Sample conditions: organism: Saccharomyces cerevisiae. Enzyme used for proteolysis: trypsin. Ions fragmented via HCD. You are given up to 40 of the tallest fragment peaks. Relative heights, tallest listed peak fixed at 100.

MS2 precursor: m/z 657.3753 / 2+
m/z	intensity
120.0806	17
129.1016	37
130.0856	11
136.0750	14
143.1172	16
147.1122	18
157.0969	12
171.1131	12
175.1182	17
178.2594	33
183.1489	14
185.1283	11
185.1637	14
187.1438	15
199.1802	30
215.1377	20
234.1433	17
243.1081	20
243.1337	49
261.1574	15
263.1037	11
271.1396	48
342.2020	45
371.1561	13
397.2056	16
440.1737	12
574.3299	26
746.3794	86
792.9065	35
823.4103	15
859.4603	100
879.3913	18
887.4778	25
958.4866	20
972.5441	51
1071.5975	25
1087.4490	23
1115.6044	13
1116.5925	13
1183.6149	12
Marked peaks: {"y1+": 175.1182, "y5+": 574.3299, "y7+": 746.3794, "y8+": 859.4603, "y9+": 972.5441, "b2+": 243.1337, "b3+": 342.2020, "a2+": 215.1377, "int. LG-CO": 143.1172, "int. LG": 171.1131}
Proposed sequence: ELVILGDSNVVR 98%
Calculated monoisotopic mass: 1312.7351 Da; Observed mass: 1312.736 Da